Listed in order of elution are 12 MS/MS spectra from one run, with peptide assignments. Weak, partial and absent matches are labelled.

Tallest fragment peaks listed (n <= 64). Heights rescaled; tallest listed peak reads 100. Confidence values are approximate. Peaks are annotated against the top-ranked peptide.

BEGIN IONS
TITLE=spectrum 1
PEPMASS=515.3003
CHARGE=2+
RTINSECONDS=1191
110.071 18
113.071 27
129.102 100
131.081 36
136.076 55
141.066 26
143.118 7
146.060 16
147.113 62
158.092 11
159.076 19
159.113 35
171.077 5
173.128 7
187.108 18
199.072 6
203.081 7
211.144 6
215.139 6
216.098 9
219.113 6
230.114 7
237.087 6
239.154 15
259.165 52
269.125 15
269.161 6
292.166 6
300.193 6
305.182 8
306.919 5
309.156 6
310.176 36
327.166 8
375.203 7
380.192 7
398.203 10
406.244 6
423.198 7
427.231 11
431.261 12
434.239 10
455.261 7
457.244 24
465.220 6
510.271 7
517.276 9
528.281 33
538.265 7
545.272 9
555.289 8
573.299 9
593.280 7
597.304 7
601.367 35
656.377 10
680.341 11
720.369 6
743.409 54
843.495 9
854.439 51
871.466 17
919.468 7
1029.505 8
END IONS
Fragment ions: 129.102 = y1-H2O, 147.113 = y1, 159.113 = a2, 187.108 = b2, 300.193 = b3, 601.367 = y6, 843.495 = y8
Candidates: {"SVLEPGTAKK": "30%"}
Observed mass: 1028.586 Da
Probably mixed in: GTQSKAFYK [z=2] - 159.076 = b2, 310.176 = y2, 457.244 = y3, 528.281 = y4, 573.299 = b6, 656.377 = y5, 720.369 = b7, 743.409 = y6, 871.466 = y7

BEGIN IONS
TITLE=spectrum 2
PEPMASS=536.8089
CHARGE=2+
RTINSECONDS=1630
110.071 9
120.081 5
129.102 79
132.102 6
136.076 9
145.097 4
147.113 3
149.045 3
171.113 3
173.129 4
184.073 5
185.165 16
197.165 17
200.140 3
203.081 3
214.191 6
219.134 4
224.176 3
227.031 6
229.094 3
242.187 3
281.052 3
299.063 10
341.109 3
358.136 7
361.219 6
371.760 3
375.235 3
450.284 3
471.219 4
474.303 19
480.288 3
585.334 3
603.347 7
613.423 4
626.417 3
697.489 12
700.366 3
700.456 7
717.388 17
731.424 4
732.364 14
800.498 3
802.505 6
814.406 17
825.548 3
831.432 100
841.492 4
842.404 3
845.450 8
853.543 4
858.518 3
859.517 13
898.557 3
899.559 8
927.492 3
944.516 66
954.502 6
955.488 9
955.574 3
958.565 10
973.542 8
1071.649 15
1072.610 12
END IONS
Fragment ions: 214.191 = a2, 224.176 = b2-H2O, 242.187 = b2, 358.136 = int NNE, 361.219 = y3, 471.219 = int INNE, 474.303 = y4, 585.334 = y5-H2O, 603.347 = y5, 700.366 = y6-NH3, 717.388 = y6, 814.406 = y7-NH3, 831.432 = y7, 927.492 = y8-NH3, 944.516 = y8, 1072.610 = precursor
Candidates: {"KINNEIRSV": "99%"}
Elemental formula: C45H81N15O15
Calculated monoisotopic mass: 1071.6037 Da
Error: -0.4 ppm
Taxon: Homo sapiens
Observed mass: 1071.603 Da

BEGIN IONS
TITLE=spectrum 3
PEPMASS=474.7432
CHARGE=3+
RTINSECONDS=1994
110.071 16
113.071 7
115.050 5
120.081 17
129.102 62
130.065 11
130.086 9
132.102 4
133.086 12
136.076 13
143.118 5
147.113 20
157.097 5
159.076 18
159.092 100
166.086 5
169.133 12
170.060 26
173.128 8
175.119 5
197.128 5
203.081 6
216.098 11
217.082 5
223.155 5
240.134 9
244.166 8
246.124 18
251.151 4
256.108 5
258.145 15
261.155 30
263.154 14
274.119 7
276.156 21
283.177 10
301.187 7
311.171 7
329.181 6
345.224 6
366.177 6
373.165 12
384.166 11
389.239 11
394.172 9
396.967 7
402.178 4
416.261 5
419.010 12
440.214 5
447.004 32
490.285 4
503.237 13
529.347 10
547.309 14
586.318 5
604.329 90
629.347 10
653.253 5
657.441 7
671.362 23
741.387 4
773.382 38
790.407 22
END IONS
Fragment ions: none made
Candidates: unknown
Observed mass: 1421.208 Da
Part of the spectrum fits: ASWGGTIEK [z=2] - 147.113 = y1, 159.076 = b2, 276.156 = y2, 389.239 = y3, 402.178 = b4, 490.285 = y4, 547.309 = y5, 604.329 = y6, 790.407 = y7

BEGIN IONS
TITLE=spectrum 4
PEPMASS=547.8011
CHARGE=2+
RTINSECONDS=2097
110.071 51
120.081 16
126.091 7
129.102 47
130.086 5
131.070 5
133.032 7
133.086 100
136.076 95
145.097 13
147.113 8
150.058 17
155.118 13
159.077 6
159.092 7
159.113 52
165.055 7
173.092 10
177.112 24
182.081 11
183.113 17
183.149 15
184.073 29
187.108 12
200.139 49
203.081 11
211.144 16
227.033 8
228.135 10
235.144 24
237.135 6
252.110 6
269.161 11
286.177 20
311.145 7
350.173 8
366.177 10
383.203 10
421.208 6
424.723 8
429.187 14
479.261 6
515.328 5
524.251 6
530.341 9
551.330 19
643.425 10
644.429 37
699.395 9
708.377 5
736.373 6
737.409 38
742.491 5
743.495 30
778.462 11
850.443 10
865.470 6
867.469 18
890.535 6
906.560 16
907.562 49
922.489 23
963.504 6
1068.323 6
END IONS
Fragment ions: 110.071 = imm(H), 200.139 = a2, 228.135 = b2, 269.161 = y2, 366.177 = y3-NH3, 383.203 = y3, 479.261 = y4-NH3, 850.443 = y7-NH3, 867.469 = y7, 963.504 = b8
Candidates: {"NLNEKINHL": "45%"}
Observed mass: 1093.588 Da
Probably mixed in: SVYVLVRQK [z=2] - 147.113 = y1, 187.108 = b2, 350.173 = b3, 530.341 = y4, 643.425 = y5, 742.491 = y6

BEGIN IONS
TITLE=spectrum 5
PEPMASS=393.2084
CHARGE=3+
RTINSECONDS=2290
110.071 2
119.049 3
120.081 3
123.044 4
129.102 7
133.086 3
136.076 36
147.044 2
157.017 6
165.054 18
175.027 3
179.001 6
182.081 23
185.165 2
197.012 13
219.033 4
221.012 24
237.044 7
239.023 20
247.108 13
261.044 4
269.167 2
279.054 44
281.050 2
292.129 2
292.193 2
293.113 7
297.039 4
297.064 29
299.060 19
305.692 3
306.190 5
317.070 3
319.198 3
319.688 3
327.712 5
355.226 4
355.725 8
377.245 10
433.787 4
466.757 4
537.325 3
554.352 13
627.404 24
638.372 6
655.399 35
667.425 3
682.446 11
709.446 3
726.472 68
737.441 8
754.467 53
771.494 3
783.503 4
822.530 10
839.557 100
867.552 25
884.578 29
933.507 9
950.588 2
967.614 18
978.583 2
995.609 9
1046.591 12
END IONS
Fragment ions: none made
Candidates: unidentified
Observed mass: 1176.603 Da

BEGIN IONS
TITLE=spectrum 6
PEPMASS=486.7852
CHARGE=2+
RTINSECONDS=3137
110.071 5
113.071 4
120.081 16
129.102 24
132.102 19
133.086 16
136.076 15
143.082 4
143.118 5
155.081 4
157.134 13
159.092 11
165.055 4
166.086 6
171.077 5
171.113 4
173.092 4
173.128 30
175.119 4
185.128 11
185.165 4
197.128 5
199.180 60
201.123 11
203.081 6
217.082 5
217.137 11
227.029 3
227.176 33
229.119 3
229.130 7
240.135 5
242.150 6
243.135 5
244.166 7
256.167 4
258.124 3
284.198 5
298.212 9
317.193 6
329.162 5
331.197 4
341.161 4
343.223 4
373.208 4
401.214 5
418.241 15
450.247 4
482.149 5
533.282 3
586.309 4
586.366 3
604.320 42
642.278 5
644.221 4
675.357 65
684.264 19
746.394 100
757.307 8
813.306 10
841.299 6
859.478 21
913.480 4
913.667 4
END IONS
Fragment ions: 143.082 = int AA, 155.081 = int TA-H2O, 157.134 = int LA-CO, 159.092 = imm(W), 173.092 = int TA, 185.128 = int LA, 199.180 = a2, 227.176 = b2, 229.130 = y2-NH3, 256.167 = int LAA, 258.124 = int AW, 298.212 = b3, 317.193 = y3, 329.162 = int AAW, 401.214 = y4-NH3, 418.241 = y4, 586.309 = y5-H2O, 604.320 = y5, 675.357 = y6, 746.394 = y7, 859.478 = y8
Candidates: {"LLAAWTARA": "98%"}
Elemental formula: C45H73N13O11
Calculated monoisotopic mass: 971.5553 Da
Error: +0.6 ppm
Taxon: Homo sapiens
Observed mass: 971.556 Da

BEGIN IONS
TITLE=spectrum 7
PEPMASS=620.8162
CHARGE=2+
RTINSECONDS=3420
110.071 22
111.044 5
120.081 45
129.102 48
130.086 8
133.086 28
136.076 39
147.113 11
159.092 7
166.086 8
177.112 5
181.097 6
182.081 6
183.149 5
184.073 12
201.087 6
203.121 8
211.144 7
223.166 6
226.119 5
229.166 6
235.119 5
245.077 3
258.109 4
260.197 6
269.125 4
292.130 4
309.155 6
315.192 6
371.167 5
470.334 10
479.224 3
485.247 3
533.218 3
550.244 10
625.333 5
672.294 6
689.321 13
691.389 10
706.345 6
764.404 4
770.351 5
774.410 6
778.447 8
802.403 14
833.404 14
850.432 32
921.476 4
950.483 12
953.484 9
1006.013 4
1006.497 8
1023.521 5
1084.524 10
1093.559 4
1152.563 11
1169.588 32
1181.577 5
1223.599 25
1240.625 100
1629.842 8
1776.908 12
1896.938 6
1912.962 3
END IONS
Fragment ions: 120.081 = imm(F), 201.087 = y2-NH3, 258.109 = y3-NH3, 533.218 = b4-NH3, 550.244 = b4, 689.321 = b5-NH3, 691.389 = y6, 706.345 = b5, 802.403 = b6-NH3, 953.484 = y8, 1006.497 = b8-NH3, 1023.521 = b8, 1084.524 = y9, 1240.625 = precursor
Candidates: {"RMFDRIFGQA": "98%"}
Elemental formula: C55H85N17O14S
Calculated monoisotopic mass: 1239.6183 Da
Error: -0.3 ppm
Taxon: Homo sapiens
Observed mass: 1239.618 Da

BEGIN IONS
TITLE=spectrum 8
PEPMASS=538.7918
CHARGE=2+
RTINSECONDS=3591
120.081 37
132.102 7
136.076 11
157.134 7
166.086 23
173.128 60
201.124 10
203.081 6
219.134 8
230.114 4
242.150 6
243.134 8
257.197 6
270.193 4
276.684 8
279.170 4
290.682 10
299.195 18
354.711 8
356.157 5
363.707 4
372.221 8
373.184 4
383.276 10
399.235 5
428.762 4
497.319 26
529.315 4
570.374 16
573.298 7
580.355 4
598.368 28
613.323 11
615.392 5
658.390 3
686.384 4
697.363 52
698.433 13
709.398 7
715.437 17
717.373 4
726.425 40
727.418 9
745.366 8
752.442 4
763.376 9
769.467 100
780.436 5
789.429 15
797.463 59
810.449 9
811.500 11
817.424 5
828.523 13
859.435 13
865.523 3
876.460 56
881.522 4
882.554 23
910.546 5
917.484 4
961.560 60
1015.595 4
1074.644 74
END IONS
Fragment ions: none made
Candidates: unassigned
Observed mass: 1075.569 Da
Part of the spectrum fits: RLINTQAIF [z=2] - 166.086 = y1, 270.193 = b2, 279.170 = y2, 383.276 = b3, 497.319 = b4, 598.368 = b5, 726.425 = b6, 797.463 = b7, 910.546 = b8

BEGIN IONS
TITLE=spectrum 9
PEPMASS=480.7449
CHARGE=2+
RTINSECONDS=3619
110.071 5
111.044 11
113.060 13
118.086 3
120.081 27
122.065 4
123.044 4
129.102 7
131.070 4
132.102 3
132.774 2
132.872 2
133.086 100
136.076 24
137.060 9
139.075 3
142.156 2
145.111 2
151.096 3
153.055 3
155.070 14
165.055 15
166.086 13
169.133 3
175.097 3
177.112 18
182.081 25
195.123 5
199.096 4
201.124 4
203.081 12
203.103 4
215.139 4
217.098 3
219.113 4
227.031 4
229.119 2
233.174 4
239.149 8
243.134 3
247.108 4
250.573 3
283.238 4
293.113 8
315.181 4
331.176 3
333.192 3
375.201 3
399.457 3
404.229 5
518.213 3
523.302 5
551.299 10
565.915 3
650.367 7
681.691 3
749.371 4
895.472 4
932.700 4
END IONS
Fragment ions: 120.081 = imm(F), 136.076 = imm(Y), 182.081 = y1, 293.113 = y2-H2O, 315.181 = b3-H2O, 333.192 = b3, 404.229 = b4, 523.302 = a5, 551.299 = b5, 650.367 = b6
Candidates: {"KGFAFVEY": "90%"}
Elemental formula: C48H65N9O12
Calculated monoisotopic mass: 959.4753 Da
Error: -0.0 ppm
Taxon: Homo sapiens
Observed mass: 959.475 Da

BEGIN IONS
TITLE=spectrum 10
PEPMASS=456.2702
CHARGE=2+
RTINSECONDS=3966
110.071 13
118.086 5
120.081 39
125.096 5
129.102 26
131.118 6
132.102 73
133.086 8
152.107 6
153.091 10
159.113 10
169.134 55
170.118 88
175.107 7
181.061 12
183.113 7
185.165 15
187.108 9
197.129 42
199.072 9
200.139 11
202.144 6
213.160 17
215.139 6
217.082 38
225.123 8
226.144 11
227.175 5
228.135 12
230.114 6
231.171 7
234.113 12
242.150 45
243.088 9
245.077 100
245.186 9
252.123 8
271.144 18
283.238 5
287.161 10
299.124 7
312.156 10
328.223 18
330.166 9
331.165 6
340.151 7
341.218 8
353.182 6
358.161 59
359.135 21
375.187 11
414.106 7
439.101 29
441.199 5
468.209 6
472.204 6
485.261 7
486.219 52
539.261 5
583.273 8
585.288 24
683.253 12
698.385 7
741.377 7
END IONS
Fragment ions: none made
Candidates: unknown
Observed mass: 910.526 Da

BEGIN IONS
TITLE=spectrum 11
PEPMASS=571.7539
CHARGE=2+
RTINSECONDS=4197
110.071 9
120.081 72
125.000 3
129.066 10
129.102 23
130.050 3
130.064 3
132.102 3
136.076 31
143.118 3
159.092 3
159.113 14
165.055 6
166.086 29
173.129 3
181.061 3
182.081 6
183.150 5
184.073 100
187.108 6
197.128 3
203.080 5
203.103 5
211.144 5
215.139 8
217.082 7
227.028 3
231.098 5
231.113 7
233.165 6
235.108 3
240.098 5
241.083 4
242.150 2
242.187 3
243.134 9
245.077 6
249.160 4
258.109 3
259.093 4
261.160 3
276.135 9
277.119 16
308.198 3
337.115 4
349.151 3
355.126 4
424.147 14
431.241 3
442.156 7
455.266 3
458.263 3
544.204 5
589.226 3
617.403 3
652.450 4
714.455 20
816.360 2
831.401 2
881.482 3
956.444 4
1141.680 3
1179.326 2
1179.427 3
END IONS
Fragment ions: 120.081 = imm(F), 166.086 = y1, 231.098 = a2, 241.083 = b2-H2O, 259.093 = b2, 276.135 = y2-H2O, 277.119 = y2-NH3, 349.151 = int NSF, 355.126 = b3-H2O, 442.156 = b4-H2O, 589.226 = b5-H2O
Candidates: {"EENSFLEQF": "65%"}
Observed mass: 1141.493 Da

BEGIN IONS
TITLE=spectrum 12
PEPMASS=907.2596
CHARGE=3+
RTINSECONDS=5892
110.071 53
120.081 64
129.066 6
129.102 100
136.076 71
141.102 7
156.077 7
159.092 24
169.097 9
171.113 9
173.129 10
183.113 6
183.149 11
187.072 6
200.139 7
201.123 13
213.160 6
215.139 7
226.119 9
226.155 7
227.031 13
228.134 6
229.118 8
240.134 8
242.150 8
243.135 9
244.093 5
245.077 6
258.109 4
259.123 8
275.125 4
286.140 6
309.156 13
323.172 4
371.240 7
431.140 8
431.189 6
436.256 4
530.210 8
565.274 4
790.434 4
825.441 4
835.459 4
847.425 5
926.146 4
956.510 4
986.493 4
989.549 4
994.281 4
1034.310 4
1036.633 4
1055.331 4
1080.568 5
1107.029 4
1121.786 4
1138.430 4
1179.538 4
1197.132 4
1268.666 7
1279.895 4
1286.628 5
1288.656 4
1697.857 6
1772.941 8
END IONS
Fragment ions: none made
Candidates: unassigned
Observed mass: 2718.757 Da

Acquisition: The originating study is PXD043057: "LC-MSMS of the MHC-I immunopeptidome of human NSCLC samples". Sample organism: Homo sapiens. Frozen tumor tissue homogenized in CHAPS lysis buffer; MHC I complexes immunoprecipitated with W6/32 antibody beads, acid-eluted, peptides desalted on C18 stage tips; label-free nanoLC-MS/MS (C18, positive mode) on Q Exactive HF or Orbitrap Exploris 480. Experimental condition: material: lung tumor tissue; clinical group: non-small cell lung carcinoma; extract: MHC class I immunoprecipitation (W6/32), eluted peptides. The spectra come from peptides that were not subjected to protease digestion.